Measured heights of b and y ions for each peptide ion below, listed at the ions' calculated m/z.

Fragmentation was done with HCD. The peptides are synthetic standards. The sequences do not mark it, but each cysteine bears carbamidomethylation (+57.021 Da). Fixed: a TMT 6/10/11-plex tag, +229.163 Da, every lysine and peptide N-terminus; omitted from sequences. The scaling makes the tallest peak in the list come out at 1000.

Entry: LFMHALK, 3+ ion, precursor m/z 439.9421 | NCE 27
> 245.184/10 y2^2
> 343.254/30 b1
> 349.232/180 y4^2
> 376.276/400 y1
> 379.715/1000 b4^2
> 415.233/480 b5^2
> 471.775/60 b6^2
> 489.360/700 y2
> 490.323/160 b2
> 560.397/660 y3
> 621.363/740 b3
> 697.456/40 y4
> 758.422/30 b4

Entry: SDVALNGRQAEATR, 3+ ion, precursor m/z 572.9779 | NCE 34
> 175.119/1000 y1
> 276.167/80 y2
> 317.202/70 b1
> 338.175/30 y6^2
> 347.204/790 y3
> 416.225/30 y7^2
> 432.229/670 b2
> 444.736/120 y8^2
> 476.246/170 y4
> 501.757/70 y9^2
> 521.796/460 b8^2
> 531.298/310 b3
> 547.283/310 y5
> 558.299/640 y10^2
> 585.825/110 b9^2
> 593.818/110 y11^2
> 602.335/800 b4
> 621.344/130 b10^2
> 643.352/880 y12^2
> 675.342/280 y6
> 685.865/770 b11^2
> 700.866/100 y13^2
> 715.419/210 b5
> 721.383/370 b12^2
> 771.907/410 b13^2
> 829.462/50 b6
> 886.483/20 b7

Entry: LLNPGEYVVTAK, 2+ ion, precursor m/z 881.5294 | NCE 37
> 343.254/860 b1
> 376.276/400 y1
> 447.313/310 y2
> 456.338/680 b2
> 548.361/550 y3
> 570.381/1000 b3
> 596.842/20 y9^2
> 647.429/410 y4
> 667.434/40 b4
> 724.456/60 b5
> 746.497/180 y5
> 853.498/280 b6
> 909.561/200 y6
> 1016.561/240 b7
> 1038.603/70 y7
> 1095.625/90 y8
> 1115.630/180 b8
> 1192.677/570 y9
> 1214.698/120 b9
> 1306.720/140 y10
> 1315.746/50 b10
> 1386.783/20 b11
> 1419.804/90 y11